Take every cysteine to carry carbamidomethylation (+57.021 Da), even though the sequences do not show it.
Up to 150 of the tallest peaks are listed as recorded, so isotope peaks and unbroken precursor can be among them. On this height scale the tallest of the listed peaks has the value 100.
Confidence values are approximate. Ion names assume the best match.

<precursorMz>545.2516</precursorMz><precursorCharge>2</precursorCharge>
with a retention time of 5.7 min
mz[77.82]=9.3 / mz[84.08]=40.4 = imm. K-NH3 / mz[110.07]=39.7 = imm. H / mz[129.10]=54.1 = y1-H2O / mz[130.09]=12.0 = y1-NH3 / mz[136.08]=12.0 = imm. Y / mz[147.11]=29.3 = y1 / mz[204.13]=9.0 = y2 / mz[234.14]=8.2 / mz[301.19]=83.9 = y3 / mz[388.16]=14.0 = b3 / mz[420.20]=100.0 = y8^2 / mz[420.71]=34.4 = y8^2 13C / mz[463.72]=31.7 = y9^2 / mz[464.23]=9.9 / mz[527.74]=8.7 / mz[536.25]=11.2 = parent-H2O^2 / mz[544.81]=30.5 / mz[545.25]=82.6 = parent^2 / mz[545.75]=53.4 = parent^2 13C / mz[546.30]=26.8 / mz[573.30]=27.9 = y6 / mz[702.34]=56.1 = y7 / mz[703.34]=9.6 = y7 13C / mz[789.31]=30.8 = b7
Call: YSHEASNPGK
ID confidence: 0.99
Mods: none; Chemical formula: C46H68N14O17; Cleavages seen: 7 of 9; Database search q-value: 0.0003; Protein match: Large ribosomal subunit protein uL22 (100118206, A0A7M7HJN3); Position in protein: 4-13; Taxon: Nasonia vitripennis; Order not fixed by the main ion series: A5-N7

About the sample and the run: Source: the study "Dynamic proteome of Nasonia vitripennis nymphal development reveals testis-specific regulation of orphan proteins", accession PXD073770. The biological material was derived from Nasonia vitripennis. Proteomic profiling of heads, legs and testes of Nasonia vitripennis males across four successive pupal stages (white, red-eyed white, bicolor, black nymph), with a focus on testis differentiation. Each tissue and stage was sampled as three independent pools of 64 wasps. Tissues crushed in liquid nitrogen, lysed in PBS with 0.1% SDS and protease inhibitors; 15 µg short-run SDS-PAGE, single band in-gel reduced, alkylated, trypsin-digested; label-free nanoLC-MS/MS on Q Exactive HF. Enzyme used for proteolysis: trypsin. What were the spectra measured on? Q Exactive HF.